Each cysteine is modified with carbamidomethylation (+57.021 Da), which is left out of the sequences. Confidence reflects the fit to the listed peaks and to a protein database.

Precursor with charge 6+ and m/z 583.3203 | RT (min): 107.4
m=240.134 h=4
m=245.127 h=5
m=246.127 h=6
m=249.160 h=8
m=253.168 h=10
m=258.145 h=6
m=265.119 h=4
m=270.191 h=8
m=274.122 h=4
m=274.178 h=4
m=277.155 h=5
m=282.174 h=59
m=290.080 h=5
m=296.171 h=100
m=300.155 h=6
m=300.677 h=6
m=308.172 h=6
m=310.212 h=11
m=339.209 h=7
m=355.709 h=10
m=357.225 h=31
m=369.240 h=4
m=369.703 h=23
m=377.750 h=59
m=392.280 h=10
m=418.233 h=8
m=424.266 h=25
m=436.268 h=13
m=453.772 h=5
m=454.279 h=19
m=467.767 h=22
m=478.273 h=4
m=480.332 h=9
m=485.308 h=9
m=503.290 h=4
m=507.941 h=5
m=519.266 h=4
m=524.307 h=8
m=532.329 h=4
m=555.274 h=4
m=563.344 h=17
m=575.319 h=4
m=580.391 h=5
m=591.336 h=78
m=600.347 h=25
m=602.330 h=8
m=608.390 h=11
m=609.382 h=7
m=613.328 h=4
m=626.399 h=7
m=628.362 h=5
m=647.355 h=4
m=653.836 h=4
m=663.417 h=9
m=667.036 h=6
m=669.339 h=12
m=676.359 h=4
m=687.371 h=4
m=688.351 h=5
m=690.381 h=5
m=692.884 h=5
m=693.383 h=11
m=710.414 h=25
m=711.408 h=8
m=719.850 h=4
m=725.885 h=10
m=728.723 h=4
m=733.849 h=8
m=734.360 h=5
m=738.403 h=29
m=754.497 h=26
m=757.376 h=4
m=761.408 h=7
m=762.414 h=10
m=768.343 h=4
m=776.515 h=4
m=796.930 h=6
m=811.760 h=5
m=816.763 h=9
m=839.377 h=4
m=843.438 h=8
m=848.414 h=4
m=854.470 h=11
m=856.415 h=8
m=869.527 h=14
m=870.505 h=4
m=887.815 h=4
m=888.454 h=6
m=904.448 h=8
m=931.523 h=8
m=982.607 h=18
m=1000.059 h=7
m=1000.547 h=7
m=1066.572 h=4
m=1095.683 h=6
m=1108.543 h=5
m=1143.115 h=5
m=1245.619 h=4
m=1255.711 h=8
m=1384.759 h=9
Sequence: RLSPHFPVLYTGQHGLVAHECILDLRPLQK [confident]
Modified residues: only the fixed ones
Theoretical neutral mass: 3493.8769 Da
Mass error: +0.4 ppm
Matched intensity: 65%
Bonds covered: 21 of 29
Measured neutral mass: 3493.878 Da
Peaks accounted for: 245.127 = int. FP | 246.127 = int. CI-CO | 249.160 = int. LY-CO | 253.168 = b2-NH3 | 258.145 = y2-NH3 | 265.119 = int. YT | 270.191 = b2 | 274.122 = int. CI | 277.155 = int. LY | 290.080 = int. EC | 296.171 = b5++ | 308.172 = int. HGL | 310.212 = int. PVL | 339.209 = b3-H2O | 357.225 = b3 | 369.240 = y6-NH3++ | 369.703 = b6++ | 377.750 = y6++ | 418.233 = b7++ | 436.268 = b4-H2O | 454.279 = b4 | 467.767 = b8++ | 480.332 = int. LRPL | 485.308 = y4 | 507.941 = y12+++ | 524.307 = b9++ | 563.344 = a5 | 591.336 = b5 | 628.362 = y10++ | 647.355 = b11-H2O++ | 667.036 = y17+++ | 676.359 = b12-NH3++ | 692.884 = y11++ | 710.414 = a6 | 728.723 = y19+++ | 738.403 = b6 | 754.497 = y6 | 761.408 = y12++ | 762.414 = y20+++ | 796.930 = y13++ | 816.763 = y21+++ | 854.470 = y22+++ | 869.527 = y7 | 931.523 = y16++ | 982.607 = y8 | 1000.059 = y17++ | 1095.683 = y9 | 1143.115 = y20++ | 1255.711 = y10 | 1384.759 = y11

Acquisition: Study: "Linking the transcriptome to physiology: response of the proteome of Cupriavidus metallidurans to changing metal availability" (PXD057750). The sample analysed here came from Cupriavidus metallidurans CH34. Protein digestion was performed with trypsin. Run on Orbitrap Exploris 480, fragmented with HCD.